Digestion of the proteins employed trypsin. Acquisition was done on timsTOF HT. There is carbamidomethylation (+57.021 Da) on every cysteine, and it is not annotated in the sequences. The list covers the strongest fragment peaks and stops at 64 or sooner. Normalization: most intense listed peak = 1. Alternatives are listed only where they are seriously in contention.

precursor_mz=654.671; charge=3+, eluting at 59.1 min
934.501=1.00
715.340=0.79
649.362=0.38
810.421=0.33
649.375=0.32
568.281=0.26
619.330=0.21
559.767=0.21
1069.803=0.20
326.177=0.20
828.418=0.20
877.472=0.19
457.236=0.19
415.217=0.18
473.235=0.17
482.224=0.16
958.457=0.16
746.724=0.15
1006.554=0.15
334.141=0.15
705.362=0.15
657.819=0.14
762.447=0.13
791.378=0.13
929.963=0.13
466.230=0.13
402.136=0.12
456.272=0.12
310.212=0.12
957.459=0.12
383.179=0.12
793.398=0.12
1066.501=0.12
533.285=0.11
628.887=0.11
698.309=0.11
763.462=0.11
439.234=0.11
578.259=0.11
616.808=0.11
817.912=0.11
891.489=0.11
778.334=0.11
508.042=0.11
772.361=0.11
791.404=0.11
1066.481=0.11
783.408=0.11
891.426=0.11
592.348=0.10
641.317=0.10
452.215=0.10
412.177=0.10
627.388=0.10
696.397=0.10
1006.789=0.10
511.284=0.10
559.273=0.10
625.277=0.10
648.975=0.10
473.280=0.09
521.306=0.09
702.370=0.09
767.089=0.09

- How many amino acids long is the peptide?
  19 residues.

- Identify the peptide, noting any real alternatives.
  QNPVEFIEAGDIGAAVGFK
Certainty: 0.99

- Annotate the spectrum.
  {"934.501": "y10", "715.340": "b6", "649.362": "y7", "810.421": "b7-H2O", "568.281": "b5", "828.418": "b7", "877.472": "y9", "473.235": "PVEF internal", "762.447": "y8", "957.459": "b8", "698.309": "b6-NH3", "439.234": "b4", "592.348": "y6", "559.273": "y12-NH3++", "521.306": "y5"}

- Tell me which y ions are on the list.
  y5, y6, y7, y8, y9 and y10.

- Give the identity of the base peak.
  The annotation at m/z 934.501 is y10, which stands for the last 10 residues (GDIGAAVGFK), charge 1+.